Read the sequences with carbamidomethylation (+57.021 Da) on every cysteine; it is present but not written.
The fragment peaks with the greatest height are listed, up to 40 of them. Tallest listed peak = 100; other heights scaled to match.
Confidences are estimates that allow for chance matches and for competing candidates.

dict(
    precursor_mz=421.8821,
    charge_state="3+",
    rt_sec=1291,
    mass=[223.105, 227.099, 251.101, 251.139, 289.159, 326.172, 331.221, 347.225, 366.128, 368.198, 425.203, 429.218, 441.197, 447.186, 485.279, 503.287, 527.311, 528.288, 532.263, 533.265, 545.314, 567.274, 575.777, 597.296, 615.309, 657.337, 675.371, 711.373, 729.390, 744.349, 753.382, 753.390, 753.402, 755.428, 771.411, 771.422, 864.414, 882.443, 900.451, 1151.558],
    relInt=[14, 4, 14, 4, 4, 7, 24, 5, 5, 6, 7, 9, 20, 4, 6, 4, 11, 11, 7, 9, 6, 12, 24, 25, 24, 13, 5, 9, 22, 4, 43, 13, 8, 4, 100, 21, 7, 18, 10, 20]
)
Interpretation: ISYEPEVDRR
Est. probability: 0.99
Modified residues: none; Elemental formula: C54H86N16O19; Calculated monoisotopic mass: 1262.6255 Da; Matched intensity: 54%; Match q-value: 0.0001
Assigned peaks:
  331.221 y2
  545.314 y4
  771.411 y6
  900.451 y7
  532.263 y8^2
  575.777 y9^2
  429.218 y3-17
  527.311 y4-18
  528.288 y4-17
  657.337 y5-17
  753.402 y6-18
  882.443 y7-18
  251.101 internal SY
  326.172 internal PEV
  441.197 internal PEVD
  597.296 internal PEVDR

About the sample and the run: The origin of the sample is Caulobacter vibrioides NA1000. The sample: strain: NA1000; material: whole cells. The protein sample was treated with trypsin for digestion. Mass spectrometer: timsTOF Pro.